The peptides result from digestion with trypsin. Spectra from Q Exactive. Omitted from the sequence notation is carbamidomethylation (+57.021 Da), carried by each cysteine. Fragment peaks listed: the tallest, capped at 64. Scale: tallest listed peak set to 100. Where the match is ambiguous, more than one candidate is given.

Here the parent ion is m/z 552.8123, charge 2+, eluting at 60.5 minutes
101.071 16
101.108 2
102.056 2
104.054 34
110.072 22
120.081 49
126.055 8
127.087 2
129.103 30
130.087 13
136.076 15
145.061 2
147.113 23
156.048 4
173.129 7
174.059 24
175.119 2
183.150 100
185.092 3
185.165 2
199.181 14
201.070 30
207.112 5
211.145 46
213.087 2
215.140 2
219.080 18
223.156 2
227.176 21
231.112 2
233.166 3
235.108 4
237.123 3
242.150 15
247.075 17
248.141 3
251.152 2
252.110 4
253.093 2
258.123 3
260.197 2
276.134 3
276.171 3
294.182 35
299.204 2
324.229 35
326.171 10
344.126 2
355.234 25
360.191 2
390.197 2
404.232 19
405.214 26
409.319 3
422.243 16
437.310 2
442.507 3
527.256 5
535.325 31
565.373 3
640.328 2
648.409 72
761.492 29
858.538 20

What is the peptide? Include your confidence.
MDPILIQFK
Confidence in the match: 99%

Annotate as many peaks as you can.
  101.071 immonium Q
  101.108 immonium K
  104.054 immonium M
  120.081 immonium F
  129.103 y1-H2O
  130.087 y1-NH3
  147.113 y1
  183.150 PI-CO internal
  185.092 DP-CO internal
  199.181 IL-CO internal
  211.145 PI internal
  213.087 DP internal
  219.080 a2
  227.176 IL internal
  242.150 IQ internal
  247.075 b2
  248.141 QF-CO internal
  276.134 QF internal
  276.171 y2-H2O
  294.182 y2
  324.229 PIL internal
  326.171 DPI internal
  344.126 b3
  355.234 LIQ internal
  404.232 y3-H2O
  405.214 y3-NH3
  422.243 y3
  437.310 PILI internal
  535.325 y4
  565.373 PILIQ internal
  648.409 y5
  761.492 y6
  858.538 y7

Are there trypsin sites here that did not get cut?
No missed cleavages.